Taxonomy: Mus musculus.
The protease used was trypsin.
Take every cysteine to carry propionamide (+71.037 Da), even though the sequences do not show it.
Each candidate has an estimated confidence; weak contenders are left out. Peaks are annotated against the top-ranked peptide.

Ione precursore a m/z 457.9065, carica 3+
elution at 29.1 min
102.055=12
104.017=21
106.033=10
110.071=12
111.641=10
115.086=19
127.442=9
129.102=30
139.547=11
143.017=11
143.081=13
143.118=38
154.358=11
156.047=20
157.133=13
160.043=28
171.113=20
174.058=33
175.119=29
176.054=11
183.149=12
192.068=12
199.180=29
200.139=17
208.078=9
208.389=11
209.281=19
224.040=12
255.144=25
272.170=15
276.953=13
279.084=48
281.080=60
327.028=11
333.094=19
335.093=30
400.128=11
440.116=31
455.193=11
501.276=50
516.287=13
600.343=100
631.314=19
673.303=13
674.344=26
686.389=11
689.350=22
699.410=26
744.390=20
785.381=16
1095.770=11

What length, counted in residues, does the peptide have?
12 residues.

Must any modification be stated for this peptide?
None to report.

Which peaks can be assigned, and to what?
  175.119 y1
  272.170 y2
  501.276 y4
  600.343 y5
  699.410 y6
  143.081 b2
  673.303 b6
  255.144 y2-NH3
  115.086 a2
  102.055 imm E

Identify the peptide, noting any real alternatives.
AAECNIVVTQPR
Certainty: very high

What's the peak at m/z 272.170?
Peak at m/z 272.170, assigned y2: the last 2 residues (PR), charge 1+.